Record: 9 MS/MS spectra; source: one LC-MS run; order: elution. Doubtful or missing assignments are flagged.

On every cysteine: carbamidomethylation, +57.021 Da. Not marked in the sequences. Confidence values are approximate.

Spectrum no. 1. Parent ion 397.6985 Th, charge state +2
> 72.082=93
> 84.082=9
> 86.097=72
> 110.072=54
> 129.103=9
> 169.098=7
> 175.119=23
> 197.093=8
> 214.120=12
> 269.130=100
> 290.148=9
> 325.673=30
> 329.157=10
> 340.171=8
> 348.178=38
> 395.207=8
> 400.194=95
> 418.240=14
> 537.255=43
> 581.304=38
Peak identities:
y1	175.119
y3	329.157
y4	400.194
y5	537.255
y5++	269.130
y6++	325.673
b4	395.207
immonium L/I	86.097
immonium H	110.072
Peptide call: GSLHAN(-nh3)GR
Reliability: more likely than not

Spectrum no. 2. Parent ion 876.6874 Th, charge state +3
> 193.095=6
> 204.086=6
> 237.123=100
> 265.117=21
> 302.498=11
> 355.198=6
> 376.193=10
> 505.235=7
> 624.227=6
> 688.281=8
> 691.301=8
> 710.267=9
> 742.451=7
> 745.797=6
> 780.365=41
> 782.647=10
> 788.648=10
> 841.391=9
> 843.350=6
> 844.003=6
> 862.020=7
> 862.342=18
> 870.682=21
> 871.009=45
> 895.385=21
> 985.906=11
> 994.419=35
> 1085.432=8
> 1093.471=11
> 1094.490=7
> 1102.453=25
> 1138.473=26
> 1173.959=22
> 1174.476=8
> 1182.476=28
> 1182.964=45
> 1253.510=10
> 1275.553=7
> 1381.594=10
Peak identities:
y3	376.193
y4	505.235
y6	780.365
y7	895.385
y9	1138.473
y10	1253.510
y11	1381.594
y11++	691.301
y16++	994.419
y18++	1102.453
y19++	1182.476
y19+++	788.648
b2	265.117
b9	1094.490
b10++	624.227
b11++	688.281
b12++	745.797
y16-NH3++	985.906
y19-NH3++	1173.959
a2	237.123
p-H2O+++	870.682
p-NH3+++	871.009
int. PEK	355.198
Peptide call: TYCSEPEKVDKDNEDFQESNR plus a calcium ion in place of two protons (+37.947 Da), site not determined
Reliability: highly likely

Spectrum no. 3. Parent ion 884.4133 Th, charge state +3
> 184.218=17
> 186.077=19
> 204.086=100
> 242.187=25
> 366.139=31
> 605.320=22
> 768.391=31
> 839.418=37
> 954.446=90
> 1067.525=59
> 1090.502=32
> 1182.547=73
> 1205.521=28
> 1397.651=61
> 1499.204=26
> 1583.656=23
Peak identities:
y5	605.320
y6	768.391
y7	839.418
y8	954.446
y9	1067.525
y10	1182.547
y12	1397.651
b2	242.187
b9	1090.502
b13	1583.656
Peptide call: LKTQFN(deam)NNEYSQDLDAYNTKDK selected as M+1
Reliability: more likely than not
Alternatives: LKTQ(deam)FNNNEYSQDLDAYNTKDK selected as M+1 (less likely)

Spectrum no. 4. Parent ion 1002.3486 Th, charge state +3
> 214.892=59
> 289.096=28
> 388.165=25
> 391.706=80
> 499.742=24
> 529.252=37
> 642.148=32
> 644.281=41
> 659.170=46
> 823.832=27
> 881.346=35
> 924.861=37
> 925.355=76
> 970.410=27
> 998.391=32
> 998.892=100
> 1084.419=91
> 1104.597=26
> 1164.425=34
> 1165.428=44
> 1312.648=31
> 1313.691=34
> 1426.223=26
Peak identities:
y4	529.252
y6++	391.706
y8++	499.742
y10++	644.281
y13++	823.832
y14++	881.346
y15++	924.861
y16++	998.391
y18++	1084.419
y19++	1164.425
b6-H2O	659.170
y15++ isotope	925.355
y16++ isotope	998.892
Peptide call: CN(deam)GDNDCGDFSDEDDCESEPRPPCR selected as M+1
Reliability: more likely than not
Alternatives: CN(deam)GDN(deam)DCGDFSDEDDCESEPRPPCR (less likely); CNGDN(deam)DCGDFSDEDDCESEPRPPCR selected as M+1 (less likely)

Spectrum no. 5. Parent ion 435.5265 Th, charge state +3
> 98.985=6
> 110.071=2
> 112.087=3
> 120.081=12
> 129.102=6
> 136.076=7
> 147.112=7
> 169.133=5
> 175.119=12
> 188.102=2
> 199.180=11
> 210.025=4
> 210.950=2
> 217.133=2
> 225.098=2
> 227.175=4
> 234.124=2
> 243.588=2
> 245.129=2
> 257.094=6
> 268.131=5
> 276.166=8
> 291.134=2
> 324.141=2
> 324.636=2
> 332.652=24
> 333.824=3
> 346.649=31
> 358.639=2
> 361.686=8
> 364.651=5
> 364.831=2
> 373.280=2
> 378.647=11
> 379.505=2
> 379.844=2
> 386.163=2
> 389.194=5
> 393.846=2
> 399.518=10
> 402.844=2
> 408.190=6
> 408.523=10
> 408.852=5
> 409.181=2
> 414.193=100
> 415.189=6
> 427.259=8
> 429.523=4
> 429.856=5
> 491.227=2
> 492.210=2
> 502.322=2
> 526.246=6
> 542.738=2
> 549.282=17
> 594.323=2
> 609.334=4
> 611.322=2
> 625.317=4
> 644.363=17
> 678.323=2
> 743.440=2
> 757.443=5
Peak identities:
y1	175.119
y2	276.166
y4	549.282
y5++	358.639
a2	188.102
p-CH4SO+++	414.193
p-H2O+++	429.523
immonium R-NH3	112.087
p-H2O+++ isotope	429.856
Peptide call: NTM(ox)ILEICTR with a calcium ion in place of two protons (+37.947 Da); the site is not settled
Reliability: about even

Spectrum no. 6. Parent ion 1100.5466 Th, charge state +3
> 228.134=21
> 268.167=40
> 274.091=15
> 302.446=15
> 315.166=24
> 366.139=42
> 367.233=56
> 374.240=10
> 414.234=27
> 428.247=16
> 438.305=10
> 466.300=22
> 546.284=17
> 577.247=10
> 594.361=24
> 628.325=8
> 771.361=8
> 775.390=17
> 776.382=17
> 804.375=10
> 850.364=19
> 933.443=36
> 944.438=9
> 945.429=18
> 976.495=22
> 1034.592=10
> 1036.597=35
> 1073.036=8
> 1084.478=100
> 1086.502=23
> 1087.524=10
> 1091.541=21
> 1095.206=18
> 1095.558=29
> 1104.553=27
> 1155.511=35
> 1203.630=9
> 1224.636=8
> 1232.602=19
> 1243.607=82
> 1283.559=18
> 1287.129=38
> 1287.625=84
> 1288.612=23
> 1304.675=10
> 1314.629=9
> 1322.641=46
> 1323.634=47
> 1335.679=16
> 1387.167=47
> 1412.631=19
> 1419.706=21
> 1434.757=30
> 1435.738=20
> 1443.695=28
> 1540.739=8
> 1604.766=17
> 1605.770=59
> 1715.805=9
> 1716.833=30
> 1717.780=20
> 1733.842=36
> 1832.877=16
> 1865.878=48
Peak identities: none
Peptide call: unknown

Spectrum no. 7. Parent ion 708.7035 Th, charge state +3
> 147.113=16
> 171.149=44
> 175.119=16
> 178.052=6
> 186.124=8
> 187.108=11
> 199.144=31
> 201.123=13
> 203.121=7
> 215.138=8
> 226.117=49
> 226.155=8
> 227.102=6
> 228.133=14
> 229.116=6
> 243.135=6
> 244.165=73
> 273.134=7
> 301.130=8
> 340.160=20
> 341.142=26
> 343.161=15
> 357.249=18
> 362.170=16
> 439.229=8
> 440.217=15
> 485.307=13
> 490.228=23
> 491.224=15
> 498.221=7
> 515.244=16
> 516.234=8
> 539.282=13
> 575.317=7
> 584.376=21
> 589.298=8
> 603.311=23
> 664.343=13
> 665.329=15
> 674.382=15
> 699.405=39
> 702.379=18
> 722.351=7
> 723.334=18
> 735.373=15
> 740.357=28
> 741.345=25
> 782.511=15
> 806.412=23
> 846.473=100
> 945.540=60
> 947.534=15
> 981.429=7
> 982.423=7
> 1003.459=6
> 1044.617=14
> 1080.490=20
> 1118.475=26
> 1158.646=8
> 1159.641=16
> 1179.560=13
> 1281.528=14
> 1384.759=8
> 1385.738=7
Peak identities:
y1	147.113
y2	244.165
y3	357.249
y4	485.307
y5	584.376
y6	699.405
y7	846.473
y8	945.540
y9	1044.617
y10	1159.641
y12	1384.759
b2	199.144
b5	515.244
b7	740.357
b10	1080.490
b11	1179.560
y2-H2O	226.155
b5-NH3	498.221
b7-H2O	722.351
b7-NH3	723.334
a2	171.149
int. PQ	226.117
int. VQ	228.133
int. QN(deam)V	343.161
int. VFD	362.170
int. PQN(deam)V	440.217
int. FDVQ	490.228
int. PQN(deam)VV	539.282
int. PQPQN(deam)V	665.329
Peptide call: VVN(deam)NSPQPQN(deam)VVFDVQIPK
Reliability: less likely
Alternatives: VVN(deam)NSPQPQ(deam)NVVFDVQIPK (less likely); VVNN(deam)SPQPQN(deam)VVFDVQIPK (less likely); VVNN(deam)SPQPQ(deam)NVVFDVQIPK (less likely)

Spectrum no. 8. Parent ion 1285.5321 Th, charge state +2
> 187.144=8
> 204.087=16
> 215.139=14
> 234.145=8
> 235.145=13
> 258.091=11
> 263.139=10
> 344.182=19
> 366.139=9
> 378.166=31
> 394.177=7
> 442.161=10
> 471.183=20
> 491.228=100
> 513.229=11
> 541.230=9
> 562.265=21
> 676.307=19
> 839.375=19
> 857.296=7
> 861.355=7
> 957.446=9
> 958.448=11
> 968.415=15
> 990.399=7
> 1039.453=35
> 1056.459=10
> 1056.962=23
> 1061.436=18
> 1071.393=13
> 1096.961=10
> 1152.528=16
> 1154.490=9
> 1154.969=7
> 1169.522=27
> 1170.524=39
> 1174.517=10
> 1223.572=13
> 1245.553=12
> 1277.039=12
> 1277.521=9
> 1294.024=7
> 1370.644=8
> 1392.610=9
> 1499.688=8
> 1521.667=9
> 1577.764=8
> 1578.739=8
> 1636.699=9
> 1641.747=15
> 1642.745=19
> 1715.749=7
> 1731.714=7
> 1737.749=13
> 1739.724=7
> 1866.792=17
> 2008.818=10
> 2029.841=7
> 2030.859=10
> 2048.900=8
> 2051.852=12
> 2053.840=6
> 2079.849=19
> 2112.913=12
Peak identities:
y2	234.145
y3	394.177
y4	491.228
y5	562.265
y6	676.307
y7	839.375
y8	968.415
y9	1039.453
y10	1152.528
y11	1223.572
y12	1370.644
y13	1499.688
y14	1636.699
y15	1737.749
y16	1866.792
y17	2029.841
y18++	1096.961
b2	263.139
b3	378.166
b4	541.230
b8	1071.393
b14	1731.714
b16	2008.818
b17	2079.849
a2	235.145
a17	2051.852
int. PC	258.091
int. YDY	442.161
y17 isotope	2030.859
Peptide call: VYDYYETDEFAIAEYNAPCSK + a sodium ion in place of a proton (+21.982 Da) (site open)
Reliability: highly likely

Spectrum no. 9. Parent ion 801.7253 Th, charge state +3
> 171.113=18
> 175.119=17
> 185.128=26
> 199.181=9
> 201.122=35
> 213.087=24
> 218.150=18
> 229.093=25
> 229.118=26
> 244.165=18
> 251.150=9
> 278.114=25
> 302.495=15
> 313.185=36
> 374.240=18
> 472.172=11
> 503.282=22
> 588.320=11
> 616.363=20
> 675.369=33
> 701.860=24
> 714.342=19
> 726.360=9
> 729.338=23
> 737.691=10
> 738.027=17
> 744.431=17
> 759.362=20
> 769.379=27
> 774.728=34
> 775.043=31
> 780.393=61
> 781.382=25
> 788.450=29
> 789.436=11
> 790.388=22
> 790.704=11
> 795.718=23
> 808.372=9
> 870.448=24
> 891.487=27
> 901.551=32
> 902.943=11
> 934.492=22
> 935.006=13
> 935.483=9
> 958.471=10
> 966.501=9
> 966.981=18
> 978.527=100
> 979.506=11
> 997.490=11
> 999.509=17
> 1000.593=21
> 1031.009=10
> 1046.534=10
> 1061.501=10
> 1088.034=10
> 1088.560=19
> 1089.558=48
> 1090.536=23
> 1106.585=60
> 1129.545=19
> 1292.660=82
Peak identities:
y2	218.150
y6	675.369
y7	788.450
y8	901.551
y9	1000.593
y17++	966.501
y18++	1031.009
y19++	1088.034
b2	229.093
b4	472.172
b14++	808.372
y2-NH3	201.122
p-CH4SO+++	780.393
p-H2O+++	795.718
Peptide call: NNNEKDM(ox)ALTAFVLISLQEAK with a potassium ion in place of a proton (+37.956 Da); the site is not settled
Reliability: about even

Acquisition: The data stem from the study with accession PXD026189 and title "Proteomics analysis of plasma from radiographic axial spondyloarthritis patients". Taxon: Homo sapiens. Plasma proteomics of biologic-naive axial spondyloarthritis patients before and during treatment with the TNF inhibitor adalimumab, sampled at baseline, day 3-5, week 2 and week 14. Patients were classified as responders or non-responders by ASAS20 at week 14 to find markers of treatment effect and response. Experimental condition: material: depleted plasma; treatment: adalimumab; clinical group: axial spondyloarthritis, responder. Protein digestion was performed with trypsin. Measured on Q Exactive HF.